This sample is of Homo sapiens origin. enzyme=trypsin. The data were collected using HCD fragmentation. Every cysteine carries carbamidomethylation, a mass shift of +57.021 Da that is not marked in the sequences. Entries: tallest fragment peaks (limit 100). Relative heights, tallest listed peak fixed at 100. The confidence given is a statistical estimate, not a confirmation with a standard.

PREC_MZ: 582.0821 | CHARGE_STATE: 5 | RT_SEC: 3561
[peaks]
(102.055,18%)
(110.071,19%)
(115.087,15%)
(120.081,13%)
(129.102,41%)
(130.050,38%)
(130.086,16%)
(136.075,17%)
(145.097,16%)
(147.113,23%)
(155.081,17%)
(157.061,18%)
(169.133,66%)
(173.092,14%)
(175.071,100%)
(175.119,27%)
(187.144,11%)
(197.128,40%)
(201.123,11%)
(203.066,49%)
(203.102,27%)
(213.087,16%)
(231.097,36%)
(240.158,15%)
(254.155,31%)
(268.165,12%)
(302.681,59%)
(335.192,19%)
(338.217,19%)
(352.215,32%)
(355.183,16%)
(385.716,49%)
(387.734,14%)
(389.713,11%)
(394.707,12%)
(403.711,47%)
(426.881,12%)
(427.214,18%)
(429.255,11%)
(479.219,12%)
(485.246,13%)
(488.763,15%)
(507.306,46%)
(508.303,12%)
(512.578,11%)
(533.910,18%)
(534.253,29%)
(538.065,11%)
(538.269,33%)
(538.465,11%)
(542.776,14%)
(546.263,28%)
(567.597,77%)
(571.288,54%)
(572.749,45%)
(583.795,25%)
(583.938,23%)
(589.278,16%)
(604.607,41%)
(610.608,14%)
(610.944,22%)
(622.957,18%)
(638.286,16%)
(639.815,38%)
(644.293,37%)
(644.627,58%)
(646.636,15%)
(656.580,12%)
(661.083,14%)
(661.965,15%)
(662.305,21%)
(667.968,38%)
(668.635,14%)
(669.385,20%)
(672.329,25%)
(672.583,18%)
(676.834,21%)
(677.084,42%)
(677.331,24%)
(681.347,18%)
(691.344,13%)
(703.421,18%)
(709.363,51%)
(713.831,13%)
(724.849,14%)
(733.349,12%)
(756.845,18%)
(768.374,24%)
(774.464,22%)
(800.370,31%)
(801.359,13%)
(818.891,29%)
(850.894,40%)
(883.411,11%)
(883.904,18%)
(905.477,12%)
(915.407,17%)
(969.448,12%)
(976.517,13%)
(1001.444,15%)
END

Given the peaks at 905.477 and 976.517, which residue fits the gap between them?
Spacing 71.040 -> alanine (A), residue mass 71.037.

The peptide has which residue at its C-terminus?
Arginine, symbol R.

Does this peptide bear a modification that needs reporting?
Yes. What should be reported: oxidation on M16.

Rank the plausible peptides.
* DSPGRPVPVATETSSM(+15.99)HGANETPSGRPR, probability 99%

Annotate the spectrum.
{"Imm-E": 102.055, "Imm-H": 110.071, "a2": 175.071, "y1": 175.119, "b2": 203.066, "int. PVA": 268.165, "y6^2+": 335.192, "b7^2+": 355.183, "y7^2+": 385.716, "b8-18^2+": 394.707, "b8^2+": 403.711, "y12^3+": 426.881, "y12^3+ iso1": 427.214, "b10^2+": 488.763, "int. PGRPV": 507.306, "y15^3+": 533.910, "y10^2+": 542.776, "y16^3+": 567.597, "y11^2+": 571.288, "b17^3+": 589.278, "y17^3+": 610.608, "y17^3+ iso1": 610.944, "y12^2+": 639.815, "y18^3+": 644.293, "y18^3+ iso1": 644.627, "y19^3+": 667.968, "y6": 669.385, "b7-18": 691.344, "b7": 709.363, "y14-64^2+": 724.849, "y21^3+": 733.349, "y14^2+": 756.845, "y15^2+": 800.370, "y16-64^2+": 818.891, "y16^2+": 850.894, "b17^2+": 883.411, "b9": 905.477, "y17^2+": 915.407, "y19-64^2+": 969.448, "b10": 976.517, "y19^2+": 1001.444}

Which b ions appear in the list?
b2, b7, b8, b9, b10 and b17.

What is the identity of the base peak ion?
The signal at m/z 175.071 corresponds to a2, namely the first 2 residues (DS), charge 1+, minus CO.

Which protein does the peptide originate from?
Transforming acidic coiled-coil-containing protein 3 (TACC3, Q9Y6A5), residues 569 to 596.

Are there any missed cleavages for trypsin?
None were missed.